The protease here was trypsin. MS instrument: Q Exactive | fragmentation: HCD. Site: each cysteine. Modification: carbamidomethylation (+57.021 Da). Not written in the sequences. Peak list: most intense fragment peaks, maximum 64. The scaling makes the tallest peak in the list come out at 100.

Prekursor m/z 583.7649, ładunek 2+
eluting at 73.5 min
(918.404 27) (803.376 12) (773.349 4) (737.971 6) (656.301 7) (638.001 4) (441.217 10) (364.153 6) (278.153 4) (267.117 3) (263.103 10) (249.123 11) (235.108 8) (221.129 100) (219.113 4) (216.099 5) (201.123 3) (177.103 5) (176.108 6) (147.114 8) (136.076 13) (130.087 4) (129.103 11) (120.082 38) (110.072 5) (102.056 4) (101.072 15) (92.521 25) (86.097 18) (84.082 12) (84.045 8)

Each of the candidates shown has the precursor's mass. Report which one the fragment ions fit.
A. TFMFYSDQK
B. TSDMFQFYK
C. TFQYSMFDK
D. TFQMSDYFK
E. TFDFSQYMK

Answer: E, TFDFSQYMK.

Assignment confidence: 99%
Peak labels:
Imm-Q-NH3 84.05
Imm-K-NH3 84.08
Imm-Q 101.07
Imm-F 120.08
y1-H2O 129.10
y1-NH3 130.09
Imm-Y 136.08
y1 147.11
internal SQ 216.10
a2 221.13
internal FS 235.11
b2 249.12
internal FD 263.10
y2 278.15
b3 364.15
y3 441.22
y5 656.30
y6 803.38
y7 918.40